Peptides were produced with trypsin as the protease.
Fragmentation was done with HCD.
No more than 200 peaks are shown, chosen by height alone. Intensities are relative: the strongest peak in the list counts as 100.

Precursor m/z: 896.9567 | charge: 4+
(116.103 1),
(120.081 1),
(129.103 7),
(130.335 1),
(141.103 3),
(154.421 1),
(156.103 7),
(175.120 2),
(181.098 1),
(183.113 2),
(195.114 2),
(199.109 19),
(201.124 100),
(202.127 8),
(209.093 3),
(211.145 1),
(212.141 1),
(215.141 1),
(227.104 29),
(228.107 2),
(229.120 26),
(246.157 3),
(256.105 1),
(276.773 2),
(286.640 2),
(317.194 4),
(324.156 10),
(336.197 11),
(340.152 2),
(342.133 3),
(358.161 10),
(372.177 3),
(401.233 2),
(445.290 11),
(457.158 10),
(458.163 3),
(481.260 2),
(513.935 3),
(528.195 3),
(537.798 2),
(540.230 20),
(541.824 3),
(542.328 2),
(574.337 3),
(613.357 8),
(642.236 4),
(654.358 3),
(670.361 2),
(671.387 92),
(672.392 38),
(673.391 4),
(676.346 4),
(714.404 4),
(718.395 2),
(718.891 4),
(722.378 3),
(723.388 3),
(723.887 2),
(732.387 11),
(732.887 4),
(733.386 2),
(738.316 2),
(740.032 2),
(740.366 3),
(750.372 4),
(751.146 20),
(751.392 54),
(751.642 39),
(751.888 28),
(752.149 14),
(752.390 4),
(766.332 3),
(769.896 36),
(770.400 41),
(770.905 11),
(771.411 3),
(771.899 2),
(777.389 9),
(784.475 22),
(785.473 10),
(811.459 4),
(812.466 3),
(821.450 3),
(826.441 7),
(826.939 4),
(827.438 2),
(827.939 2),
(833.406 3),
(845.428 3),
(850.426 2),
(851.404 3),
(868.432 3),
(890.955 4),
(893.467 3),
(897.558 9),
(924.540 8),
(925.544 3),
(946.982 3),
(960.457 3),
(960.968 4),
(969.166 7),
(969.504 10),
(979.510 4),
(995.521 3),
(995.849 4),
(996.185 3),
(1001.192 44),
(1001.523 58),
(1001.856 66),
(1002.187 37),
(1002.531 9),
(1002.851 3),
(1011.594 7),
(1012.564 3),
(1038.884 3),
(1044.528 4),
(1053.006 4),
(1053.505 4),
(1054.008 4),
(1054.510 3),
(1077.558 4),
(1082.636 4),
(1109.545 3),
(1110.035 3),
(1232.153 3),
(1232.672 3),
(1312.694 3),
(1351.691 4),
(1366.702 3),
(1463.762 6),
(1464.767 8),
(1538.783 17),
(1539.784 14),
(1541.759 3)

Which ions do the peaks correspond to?
201.12 a2 | 671.39 y6 | 1001.86 y27^3 iso2 | 1001.52 y27^3 iso1 | 751.39 y20^3 | 1001.19 y27^3 | 770.40 y14^2 iso1 | 672.39 y6 iso1 | 1002.19 y27^3 iso3 | 769.90 y14^2 | 227.10 EP internal | 229.12 b2 | 784.48 y7 | 540.23 PPESE internal | 199.11 EP-28 internal | 1538.78 y14 | 1539.78 y14 iso1 | 770.91 y14^2 iso2 | 445.29 y4 | 336.20 y6^2 | 785.47 y7 iso1 | 358.16 b3 | 324.16 PEP internal | 457.16 PEDD internal | 202.13 a2 iso1 | 1011.59 y9 | 826.44 y15^2 | 642.24 PEDDAN internal | 1082.64 y10 | 826.94 y15^2 iso1 | 673.39 y6 iso2 | 890.96 y16^2 | 317.19 y3 | 458.16 PEDD internal iso1 | 821.45 y22^3 | 372.18 LEE internal | 1312.69 y12 | 209.09 EP-18 internal | 771.41 y14^2 iso3 | 574.34 y5 | 541.82 y10^2 | 528.20 PEDDA internal | 246.16 y2 | 342.13 PED internal | 946.98 y17-17^2 | 654.36 y6-17 | 893.47 y24^3 | 827.44 y15^2 iso2 | 827.94 y15^2 iso3 | 228.11 EP internal iso1 | 175.12 y1 | 195.11 PP internal | 340.15 b3-18 | 542.33 y10^2 iso1 | 215.14 LT internal | 211.15 PL internal

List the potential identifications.
DIEPEPPESEPLTKLEELPEDDANLLPEKAAR
How sure: 99%
Runners-up: none found

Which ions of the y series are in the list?
y1, y2, y3, y4, y5, y6, y7, y9, y10, y12, y14, y15, y16, y20, y22, y24 and y27.

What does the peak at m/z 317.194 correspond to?
The ion y3 accounts for m/z 317.194: the last 3 residues (AAR), charge 1+.

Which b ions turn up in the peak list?
b2 and b3.